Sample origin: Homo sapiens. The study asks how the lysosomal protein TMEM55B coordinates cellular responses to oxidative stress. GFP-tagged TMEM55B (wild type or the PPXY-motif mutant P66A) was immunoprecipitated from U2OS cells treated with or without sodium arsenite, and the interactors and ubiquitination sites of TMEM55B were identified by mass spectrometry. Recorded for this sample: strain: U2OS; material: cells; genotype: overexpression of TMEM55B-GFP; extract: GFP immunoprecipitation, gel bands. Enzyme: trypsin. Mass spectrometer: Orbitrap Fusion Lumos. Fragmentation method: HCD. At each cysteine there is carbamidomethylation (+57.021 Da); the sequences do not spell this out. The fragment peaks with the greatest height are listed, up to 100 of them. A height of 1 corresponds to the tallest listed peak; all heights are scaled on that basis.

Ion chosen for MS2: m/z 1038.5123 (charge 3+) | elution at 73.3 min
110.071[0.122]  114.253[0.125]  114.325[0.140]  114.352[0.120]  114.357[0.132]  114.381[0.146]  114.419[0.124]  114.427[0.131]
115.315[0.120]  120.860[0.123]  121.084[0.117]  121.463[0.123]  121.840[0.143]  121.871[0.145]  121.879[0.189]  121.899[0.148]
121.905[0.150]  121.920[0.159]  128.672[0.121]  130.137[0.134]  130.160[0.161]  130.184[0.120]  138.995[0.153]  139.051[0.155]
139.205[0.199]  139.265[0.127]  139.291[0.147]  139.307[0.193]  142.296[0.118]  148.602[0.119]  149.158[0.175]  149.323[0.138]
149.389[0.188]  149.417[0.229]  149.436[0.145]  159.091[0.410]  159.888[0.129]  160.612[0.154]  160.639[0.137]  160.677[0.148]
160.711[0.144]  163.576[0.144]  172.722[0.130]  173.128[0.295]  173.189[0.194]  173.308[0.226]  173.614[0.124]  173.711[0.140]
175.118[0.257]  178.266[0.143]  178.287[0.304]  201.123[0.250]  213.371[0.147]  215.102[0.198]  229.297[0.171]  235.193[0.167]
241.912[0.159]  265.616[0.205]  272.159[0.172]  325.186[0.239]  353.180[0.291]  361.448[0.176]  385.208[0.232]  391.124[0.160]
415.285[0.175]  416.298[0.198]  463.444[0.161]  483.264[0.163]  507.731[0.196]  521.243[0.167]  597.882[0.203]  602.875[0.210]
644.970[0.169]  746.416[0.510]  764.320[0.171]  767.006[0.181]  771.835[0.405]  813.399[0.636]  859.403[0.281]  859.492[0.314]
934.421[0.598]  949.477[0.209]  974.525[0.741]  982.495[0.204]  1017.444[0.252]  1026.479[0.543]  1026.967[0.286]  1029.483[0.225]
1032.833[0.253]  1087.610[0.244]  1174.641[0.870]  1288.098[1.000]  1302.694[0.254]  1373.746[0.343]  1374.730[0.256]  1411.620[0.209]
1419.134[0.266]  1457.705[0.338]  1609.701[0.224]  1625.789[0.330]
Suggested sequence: SLASFCFSHISSSESIAQSIDISQDKLR (0.90)
Modifications: only the fixed ones; Molecular formula: C133H213N37O47S; Calculated monoisotopic mass: 3112.5135 Da; Taxon: Homo sapiens; Measured neutral mass: 3112.515 Da
Matched peaks: imm H (110.071); a2 (173.128); y1 (175.118); b2 (201.123); b3 (272.159); y3 (416.298); y6 (746.416); y7 (859.492); y8 (974.525); y18 2+ (982.495); prec-NH3 3+ (1032.833); y9 (1087.610); y10 (1174.641); y11 (1302.694); y12 (1373.746); b13 (1411.620); b15-H2O (1609.701)